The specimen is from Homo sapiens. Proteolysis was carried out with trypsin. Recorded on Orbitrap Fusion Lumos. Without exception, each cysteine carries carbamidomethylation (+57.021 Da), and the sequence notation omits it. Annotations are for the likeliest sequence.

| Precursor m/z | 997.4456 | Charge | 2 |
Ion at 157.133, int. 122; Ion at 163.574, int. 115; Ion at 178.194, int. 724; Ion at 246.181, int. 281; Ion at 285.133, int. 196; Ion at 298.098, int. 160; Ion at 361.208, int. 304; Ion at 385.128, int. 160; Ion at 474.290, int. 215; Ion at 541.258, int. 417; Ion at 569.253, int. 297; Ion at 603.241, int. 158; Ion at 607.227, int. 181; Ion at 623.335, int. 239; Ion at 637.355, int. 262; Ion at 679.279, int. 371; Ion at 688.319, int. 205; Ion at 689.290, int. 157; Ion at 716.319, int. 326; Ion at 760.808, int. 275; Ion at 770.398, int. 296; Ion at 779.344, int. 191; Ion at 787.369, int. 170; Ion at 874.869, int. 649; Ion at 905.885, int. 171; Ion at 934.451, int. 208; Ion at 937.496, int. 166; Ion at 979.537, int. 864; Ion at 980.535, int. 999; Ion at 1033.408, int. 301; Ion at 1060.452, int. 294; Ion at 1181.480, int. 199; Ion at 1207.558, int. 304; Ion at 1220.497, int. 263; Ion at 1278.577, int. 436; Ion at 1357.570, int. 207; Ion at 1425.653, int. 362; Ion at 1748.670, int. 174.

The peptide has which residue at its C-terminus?
K = lysine.

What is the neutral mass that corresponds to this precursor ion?
1992.877 Da, where the mass equals 2 times (m/z − 1.00728).

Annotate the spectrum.
- 874.869: b15^2
- 1278.577: y11
- 541.258: a5
- 679.279: b12^2
- 1425.653: y12
- 716.319: b6
- 361.208: y3
- 1207.558: y10
- 569.253: b5
- 1060.452: b10
- 246.181: y2
- 760.808: b13^2
- 1220.497: b11
- 637.355: y5
- 474.290: y4
- 934.451: y7
- 285.133: int(HF)
- 787.369: b7
- 298.098: int(CH)
- 385.128: int(SCH)
- 157.133: a2

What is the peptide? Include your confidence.
1. AISCHFASADCHYIDVK - 99%